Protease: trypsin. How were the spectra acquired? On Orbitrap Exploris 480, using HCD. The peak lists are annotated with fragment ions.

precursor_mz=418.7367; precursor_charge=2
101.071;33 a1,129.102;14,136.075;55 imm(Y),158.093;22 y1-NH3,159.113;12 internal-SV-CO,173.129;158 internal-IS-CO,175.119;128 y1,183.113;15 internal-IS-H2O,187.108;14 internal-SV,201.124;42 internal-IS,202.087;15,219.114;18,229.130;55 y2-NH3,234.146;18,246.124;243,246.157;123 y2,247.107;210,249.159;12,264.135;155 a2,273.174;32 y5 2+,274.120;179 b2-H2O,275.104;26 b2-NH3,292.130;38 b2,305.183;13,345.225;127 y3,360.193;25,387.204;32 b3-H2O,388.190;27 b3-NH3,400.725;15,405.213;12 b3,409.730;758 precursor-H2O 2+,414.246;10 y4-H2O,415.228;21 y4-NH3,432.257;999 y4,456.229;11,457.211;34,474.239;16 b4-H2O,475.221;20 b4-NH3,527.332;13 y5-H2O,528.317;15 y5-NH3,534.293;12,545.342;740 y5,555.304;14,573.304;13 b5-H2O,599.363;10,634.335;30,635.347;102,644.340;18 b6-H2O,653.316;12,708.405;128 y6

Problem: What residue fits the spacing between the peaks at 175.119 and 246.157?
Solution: The match is alanine (A): gap 71.038, residue mass 71.037.

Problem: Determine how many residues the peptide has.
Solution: The peptide is 7 residues long.

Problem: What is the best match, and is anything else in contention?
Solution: QYISVAR, probability 99%

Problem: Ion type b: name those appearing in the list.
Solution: b2 and b3.

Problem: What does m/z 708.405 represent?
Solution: It is y6 at m/z 708.405: the last 6 residues (YISVAR), charge 1+.